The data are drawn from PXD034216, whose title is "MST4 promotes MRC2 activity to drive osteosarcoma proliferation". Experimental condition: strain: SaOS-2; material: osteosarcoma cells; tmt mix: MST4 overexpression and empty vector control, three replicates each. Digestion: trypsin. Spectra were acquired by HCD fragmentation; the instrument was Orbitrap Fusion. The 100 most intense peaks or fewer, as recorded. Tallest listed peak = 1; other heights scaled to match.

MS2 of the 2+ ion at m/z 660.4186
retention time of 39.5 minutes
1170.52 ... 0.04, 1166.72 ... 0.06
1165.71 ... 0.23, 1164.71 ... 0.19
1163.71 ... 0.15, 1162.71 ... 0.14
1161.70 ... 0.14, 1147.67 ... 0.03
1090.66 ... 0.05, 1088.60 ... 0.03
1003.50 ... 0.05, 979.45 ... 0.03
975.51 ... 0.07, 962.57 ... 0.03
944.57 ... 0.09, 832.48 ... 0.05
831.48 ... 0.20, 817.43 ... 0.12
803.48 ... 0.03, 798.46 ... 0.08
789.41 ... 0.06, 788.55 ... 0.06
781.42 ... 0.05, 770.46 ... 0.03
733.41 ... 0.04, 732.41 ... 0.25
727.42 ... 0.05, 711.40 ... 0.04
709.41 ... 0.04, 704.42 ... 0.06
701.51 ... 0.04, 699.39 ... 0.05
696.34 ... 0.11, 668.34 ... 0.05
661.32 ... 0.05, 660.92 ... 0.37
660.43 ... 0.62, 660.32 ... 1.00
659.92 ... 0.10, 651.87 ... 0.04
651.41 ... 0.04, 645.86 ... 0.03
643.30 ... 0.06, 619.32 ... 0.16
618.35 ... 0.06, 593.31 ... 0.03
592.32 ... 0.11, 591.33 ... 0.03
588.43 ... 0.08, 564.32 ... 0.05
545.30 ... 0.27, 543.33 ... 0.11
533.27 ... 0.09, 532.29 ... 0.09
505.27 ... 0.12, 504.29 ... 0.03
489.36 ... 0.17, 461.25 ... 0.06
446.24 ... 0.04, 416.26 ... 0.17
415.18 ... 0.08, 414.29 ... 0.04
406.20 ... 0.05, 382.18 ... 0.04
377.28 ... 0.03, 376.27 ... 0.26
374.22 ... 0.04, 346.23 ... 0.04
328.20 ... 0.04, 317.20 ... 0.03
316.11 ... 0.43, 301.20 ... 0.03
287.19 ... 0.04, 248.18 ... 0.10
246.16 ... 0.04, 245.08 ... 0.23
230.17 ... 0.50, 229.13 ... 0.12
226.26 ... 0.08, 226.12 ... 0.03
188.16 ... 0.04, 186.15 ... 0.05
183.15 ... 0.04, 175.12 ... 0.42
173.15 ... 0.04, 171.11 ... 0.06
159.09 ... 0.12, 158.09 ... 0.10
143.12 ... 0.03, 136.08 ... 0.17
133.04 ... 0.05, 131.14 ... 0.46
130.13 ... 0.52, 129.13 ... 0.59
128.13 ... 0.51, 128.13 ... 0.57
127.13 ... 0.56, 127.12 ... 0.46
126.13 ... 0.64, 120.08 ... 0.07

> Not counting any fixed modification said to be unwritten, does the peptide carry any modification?
Modified: yes (a TMT 6/10/11-plex tag on the N-terminus and a TMT 6/10/11-plex tag on K9).

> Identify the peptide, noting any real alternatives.
(tmt)-GSSASLVLK(tmt)
Reliability: 0.99
Could also be: none

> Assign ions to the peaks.
y1+ 376.27; y2+ 489.36; y3+ 588.43; y4+ 701.51; y5+ 788.55; b1+ 287.19; b2+ 374.22; b3+ 461.25; b4+ 532.29; b5+ 619.32; b6+ 732.41; b7+ 831.48; b8+ 944.57; a2+ 346.23; a4+ 504.29; a5+ 591.33; a7+ 803.48; parent-H2O++ 651.41; whole tag 230.17; tag reporter 126.13; tag reporter 127.12; tag reporter 127.13; tag reporter 128.13; tag reporter 128.13; tag reporter 129.13; tag reporter 130.13; tag reporter 131.14; y1+ M+1 377.28; b6+ M+1 733.41; b7+ M+1 832.48

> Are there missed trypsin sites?
No.

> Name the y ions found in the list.
y1, y2, y3, y4 and y5.

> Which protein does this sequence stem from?
Solute carrier family 25 member 3 (SLC25A3, Q00325), residues 296 to 304.

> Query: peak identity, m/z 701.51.
m/z 701.51 is due to y4+, that is, the last 4 residues (LVLK), charge 1+.